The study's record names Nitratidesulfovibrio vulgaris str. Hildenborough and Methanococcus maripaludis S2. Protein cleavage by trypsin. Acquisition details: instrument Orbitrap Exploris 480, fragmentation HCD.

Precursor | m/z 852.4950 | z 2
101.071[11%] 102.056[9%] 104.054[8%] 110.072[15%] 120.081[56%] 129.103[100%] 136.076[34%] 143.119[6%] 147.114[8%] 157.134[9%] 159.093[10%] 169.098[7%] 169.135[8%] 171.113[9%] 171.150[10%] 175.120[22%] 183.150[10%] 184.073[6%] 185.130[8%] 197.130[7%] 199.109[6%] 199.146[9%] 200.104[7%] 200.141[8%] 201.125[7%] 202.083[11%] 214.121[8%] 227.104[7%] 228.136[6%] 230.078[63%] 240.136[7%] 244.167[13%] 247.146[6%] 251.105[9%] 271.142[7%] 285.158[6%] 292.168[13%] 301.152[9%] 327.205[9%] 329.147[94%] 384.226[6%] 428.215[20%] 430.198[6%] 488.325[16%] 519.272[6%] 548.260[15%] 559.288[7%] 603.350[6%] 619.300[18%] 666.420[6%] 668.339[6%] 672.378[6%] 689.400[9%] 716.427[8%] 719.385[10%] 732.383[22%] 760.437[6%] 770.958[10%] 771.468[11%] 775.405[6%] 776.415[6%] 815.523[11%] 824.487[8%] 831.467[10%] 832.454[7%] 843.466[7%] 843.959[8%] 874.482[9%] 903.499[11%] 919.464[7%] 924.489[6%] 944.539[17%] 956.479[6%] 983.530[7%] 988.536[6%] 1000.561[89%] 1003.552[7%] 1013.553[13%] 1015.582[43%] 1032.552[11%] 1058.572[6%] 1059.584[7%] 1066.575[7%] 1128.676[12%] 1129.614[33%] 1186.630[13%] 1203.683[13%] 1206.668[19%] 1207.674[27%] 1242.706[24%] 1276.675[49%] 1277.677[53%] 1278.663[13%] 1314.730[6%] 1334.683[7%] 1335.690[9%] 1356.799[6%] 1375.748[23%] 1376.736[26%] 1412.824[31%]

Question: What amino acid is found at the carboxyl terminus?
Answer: R (arginine).

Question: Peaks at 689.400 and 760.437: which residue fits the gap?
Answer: A gap of 71.037 fits alanine (A), residue mass 71.037.

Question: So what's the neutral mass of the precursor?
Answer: Neutral mass = 2 × (m/z − 1.00728) = 1702.975 Da.

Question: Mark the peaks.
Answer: y1 at 175.120 | y4 at 488.325 | y5 at 603.350 | y6 at 716.427 | y8 at 944.539 | y9 at 1015.582 | y10 at 1128.676 | y11 at 1242.706 | y13 at 1412.824 | y14^2+ at 770.958 | b2 at 292.168 | b6 at 689.400 | b7 at 760.437 | b9 at 988.536 | b5-NH3 at 559.288 | b6-NH3 at 672.378 | parent-NH3^2+ at 843.959 | immonium E at 102.056 | immonium Y at 136.076

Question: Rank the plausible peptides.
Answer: YKGLNIAEVLDLTVR, confident
Looks chimeric with: NDVVFEPALSLSWAR, 2+, precursor 852.45. Ions: b2 at 230.078 | b3 at 329.147 | b4 at 428.215 | y4 at 519.272 | y6 at 719.385 | y9 at 1000.561 | y11 at 1276.675 | y12 at 1375.748